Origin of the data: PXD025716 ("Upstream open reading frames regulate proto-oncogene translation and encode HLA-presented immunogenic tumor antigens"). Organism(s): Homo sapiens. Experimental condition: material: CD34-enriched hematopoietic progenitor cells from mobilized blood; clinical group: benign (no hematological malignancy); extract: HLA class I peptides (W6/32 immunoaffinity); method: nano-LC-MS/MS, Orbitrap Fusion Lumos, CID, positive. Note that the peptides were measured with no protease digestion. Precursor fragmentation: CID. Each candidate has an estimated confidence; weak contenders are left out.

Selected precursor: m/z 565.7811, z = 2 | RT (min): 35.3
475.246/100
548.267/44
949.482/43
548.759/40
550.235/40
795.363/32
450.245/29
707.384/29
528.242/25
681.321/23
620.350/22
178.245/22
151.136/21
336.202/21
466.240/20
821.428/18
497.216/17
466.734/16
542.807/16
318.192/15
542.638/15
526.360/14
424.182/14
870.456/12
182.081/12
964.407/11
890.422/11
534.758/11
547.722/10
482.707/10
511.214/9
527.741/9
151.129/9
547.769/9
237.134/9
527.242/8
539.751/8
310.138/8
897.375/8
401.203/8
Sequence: HVVNLGSNQY 99%
PTMs: none | Formula: C49H75N15O16 | Calculated monoisotopic mass: 1129.5516 Da | Precursor error: -3.5 ppm | Matched intensity: 53% | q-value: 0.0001 | Organism: Homo sapiens | Measured neutral mass: 1129.548 Da | Stretches of unproven order: H1-V2, L5-G6
Assigned peaks:
mz,ion
182.08,y1
237.13,b2
310.14,y2
318.19,b3-18
336.20,b3
424.18,y3
450.25,b4
466.24,b9-18^2
466.73,b9-17^2
475.25,b9^2
511.21,y4
620.35,b6
681.32,y6
707.38,b7
795.36,y7
821.43,b8
949.48,b9